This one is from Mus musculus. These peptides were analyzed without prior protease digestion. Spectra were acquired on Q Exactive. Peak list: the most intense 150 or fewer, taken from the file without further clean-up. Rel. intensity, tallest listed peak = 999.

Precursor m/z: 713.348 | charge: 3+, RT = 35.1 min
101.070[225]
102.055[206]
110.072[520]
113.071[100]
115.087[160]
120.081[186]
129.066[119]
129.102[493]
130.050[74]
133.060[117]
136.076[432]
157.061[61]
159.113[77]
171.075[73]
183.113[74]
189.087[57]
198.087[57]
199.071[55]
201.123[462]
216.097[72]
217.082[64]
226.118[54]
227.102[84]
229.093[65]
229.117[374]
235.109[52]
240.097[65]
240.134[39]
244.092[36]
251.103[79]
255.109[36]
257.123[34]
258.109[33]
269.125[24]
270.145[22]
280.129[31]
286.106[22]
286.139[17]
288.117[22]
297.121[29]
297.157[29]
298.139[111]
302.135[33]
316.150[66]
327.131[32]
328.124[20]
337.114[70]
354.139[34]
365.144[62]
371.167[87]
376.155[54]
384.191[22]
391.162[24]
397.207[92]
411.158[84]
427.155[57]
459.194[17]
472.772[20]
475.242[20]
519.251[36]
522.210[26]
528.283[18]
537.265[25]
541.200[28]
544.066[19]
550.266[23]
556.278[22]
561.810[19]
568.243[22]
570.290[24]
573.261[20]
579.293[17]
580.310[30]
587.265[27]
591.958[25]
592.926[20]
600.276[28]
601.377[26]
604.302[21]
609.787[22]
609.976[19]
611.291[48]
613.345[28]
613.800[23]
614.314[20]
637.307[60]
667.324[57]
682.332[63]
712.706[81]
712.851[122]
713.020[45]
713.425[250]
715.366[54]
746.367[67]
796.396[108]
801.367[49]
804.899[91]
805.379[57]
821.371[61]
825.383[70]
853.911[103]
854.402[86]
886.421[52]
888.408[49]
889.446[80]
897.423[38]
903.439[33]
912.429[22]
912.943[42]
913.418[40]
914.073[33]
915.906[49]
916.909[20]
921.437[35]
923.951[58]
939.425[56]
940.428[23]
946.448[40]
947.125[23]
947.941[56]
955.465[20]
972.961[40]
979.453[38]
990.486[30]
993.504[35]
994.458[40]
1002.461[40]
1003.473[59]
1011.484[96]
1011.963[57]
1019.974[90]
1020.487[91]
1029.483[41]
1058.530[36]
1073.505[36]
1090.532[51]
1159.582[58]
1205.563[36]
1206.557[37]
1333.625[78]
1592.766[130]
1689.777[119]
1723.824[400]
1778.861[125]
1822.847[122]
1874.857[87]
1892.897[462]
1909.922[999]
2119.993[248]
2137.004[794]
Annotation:
133.060,y1 +N
746.367,y6
1090.532,y9 +SEK
1205.563,y10 +D
667.324,y11 2+ +K
804.899,y13 2+ +FQ
1723.824,y14 +D
1909.922,y16 +SV
955.465,y16 2+
637.307,y16 3+
1019.974,y17 2+ +E
229.117,b2 +VE
316.150,b3 +S
805.379,b7
1892.897,b16
1003.473,b17 2+ +I
1073.505,y9-NH3
537.265,y9-NH3 2+
796.396,y13-NH3 2+
853.911,y14-NH3 2+
903.439,y15-NH3 2+
946.448,y16-H2O 2+
1011.484,y17-NH3 2+
298.139,b3-H2O
397.207,b4-H2O
1874.857,b16-H2O
201.123,a2
302.135,internal SVD
391.162,internal DFQ
519.251,internal DFQK
101.070,imm. Q
102.055,imm. E
120.081,imm. F
1206.557,y10 iso1
ID: VESVDFQKDSEKSRQEIN, confident
Protein: Serpin B12 (Serpinb12, Q9D7P9)